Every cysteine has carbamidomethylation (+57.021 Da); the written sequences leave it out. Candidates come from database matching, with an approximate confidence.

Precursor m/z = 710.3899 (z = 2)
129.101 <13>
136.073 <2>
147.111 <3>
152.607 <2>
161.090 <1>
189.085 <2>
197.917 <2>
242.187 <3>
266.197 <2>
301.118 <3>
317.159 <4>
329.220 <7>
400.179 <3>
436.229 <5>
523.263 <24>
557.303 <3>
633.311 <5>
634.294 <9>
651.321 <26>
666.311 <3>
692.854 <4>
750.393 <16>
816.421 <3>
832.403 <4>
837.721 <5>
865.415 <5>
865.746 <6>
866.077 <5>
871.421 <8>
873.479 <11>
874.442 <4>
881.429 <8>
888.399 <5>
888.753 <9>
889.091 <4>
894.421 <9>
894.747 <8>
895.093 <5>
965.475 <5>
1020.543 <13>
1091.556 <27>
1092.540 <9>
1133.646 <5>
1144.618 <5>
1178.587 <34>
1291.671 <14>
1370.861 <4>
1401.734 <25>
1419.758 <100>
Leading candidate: KLSPIYEELAEK - near certain, 99%
Molecular formula: C65H106N14O21
Monoisotopic mass: 1418.7657 Da
Cleavages seen: 6 of 11
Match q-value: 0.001
Peak assignments:
129.101,y1-H2O
136.073,imm Y
147.111,y1
242.187,b2
329.220,b3
881.429,y7
1091.556,y9
1144.618,b10
1178.587,y10
1291.671,y11
1419.758,precursor

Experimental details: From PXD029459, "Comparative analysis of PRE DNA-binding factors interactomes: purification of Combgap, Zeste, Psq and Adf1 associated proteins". The sample was sourced from Drosophila melanogaster. Sample details: strain: S2 cells; material: nuclear extract; extract: immunoprecipitation eluate. Protease used: trypsin. Acquisition was done on Orbitrap Fusion Lumos.